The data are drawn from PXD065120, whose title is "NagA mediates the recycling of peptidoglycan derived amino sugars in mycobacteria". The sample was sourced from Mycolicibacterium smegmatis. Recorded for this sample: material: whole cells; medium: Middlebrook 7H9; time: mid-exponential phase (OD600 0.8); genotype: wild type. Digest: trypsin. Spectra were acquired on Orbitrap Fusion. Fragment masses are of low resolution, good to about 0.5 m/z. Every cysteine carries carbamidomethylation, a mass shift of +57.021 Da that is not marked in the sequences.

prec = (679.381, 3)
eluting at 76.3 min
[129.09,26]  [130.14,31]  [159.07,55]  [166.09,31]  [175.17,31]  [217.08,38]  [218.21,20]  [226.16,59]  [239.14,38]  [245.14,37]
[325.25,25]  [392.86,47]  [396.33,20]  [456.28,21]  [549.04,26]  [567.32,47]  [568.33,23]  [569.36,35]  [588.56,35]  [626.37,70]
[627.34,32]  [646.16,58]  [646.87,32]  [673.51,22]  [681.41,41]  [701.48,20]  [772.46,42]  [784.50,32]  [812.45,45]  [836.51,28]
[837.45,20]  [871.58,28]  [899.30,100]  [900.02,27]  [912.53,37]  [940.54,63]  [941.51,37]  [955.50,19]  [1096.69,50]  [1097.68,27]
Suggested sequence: AREVLGWQPQVALAEGIAK [almost certain, 99%]
Modified residues: none
Calculated mass: 2035.1215 Da
Explained intensity: 42%
Bonds covered: 9 of 18
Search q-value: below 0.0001
Source protein: UDP-glucose 4-epimerase (MSMEG_6142, A0R5C5)
Organism: Mycolicibacterium smegmatis
Order taken from the database: A1-V4, P9-Q10, L13-I17, A18-K19
Fragment ions:
129.09 y1-H2O
159.07 Imm-W
218.21 y2
456.28 b4
549.04 y11^2
569.36 b5
626.37 b6
627.34 b6 M+1
673.51 p-H2O^3
701.48 y7
772.46 y8
812.45 b7
871.58 y9
940.54 b8
941.51 b8 M+1
1096.69 y11
1097.68 y11 M+1